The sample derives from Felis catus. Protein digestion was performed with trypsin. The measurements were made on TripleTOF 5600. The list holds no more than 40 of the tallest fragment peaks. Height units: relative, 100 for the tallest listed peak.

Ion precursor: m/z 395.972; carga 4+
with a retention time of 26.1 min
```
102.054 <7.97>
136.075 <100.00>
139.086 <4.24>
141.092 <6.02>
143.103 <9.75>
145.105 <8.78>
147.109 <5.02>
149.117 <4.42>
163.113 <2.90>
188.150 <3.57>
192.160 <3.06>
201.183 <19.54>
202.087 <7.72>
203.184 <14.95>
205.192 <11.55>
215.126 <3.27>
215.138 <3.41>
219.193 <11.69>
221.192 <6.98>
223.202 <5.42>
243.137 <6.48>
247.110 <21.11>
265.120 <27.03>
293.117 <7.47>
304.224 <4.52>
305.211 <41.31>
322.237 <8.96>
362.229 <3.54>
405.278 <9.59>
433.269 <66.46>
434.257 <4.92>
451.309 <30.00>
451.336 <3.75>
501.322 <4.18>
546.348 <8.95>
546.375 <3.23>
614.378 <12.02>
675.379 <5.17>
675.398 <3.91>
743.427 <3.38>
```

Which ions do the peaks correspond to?
Imm-Y: 136.075
b(1)+: 433.269
tag ion: 305.211
y(2)+: 614.378
a(1)+: 405.278
b(2)+: 546.348
Imm-E: 102.054
b(3)+: 675.398
y(3)+: 743.427

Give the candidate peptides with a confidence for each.
[iTRAQ8plex]-QIEYEYK[iTRAQ8plex], 99%

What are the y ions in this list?
y2 and y3.

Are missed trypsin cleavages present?
None were missed.